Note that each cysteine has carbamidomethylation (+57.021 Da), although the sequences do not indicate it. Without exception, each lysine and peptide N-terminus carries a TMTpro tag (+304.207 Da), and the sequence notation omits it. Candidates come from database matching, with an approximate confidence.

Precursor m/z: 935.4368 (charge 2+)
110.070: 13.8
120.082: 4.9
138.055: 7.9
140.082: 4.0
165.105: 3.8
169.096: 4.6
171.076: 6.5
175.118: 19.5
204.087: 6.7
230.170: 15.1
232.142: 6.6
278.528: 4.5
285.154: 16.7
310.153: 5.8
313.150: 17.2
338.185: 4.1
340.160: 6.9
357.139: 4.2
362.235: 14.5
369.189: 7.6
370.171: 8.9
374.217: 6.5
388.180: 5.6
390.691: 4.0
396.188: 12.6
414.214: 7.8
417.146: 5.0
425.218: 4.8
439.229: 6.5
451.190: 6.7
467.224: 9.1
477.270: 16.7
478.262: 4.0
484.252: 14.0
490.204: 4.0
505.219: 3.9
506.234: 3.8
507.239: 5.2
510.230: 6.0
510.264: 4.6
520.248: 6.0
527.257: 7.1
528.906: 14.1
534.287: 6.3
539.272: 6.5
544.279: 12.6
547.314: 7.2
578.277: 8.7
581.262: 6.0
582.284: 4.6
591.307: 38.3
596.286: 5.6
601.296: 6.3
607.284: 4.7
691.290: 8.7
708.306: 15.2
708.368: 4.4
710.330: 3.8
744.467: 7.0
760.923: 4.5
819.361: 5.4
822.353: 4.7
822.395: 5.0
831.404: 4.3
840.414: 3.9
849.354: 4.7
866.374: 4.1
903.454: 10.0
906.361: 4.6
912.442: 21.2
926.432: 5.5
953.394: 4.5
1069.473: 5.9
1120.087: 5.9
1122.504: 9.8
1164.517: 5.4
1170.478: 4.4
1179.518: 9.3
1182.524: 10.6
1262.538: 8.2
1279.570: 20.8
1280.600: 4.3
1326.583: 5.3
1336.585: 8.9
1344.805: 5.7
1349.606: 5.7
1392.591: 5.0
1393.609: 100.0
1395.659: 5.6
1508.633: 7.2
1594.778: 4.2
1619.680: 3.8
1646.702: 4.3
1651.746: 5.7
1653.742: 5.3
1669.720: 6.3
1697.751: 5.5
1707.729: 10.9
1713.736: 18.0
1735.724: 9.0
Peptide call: no peptide assigned

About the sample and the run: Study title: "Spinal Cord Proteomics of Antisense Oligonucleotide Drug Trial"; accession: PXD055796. organism=Homo sapiens. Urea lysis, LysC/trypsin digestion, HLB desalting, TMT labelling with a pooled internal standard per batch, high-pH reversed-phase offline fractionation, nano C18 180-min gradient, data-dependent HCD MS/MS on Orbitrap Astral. Sample details: run type: fraction series; material: spinal cord tissue; extract: high-pH reversed-phase peptide fraction; fraction: 54. Enzyme used for proteolysis: trypsin. The spectra come from Orbitrap Astral, and fragmentation was by HCD.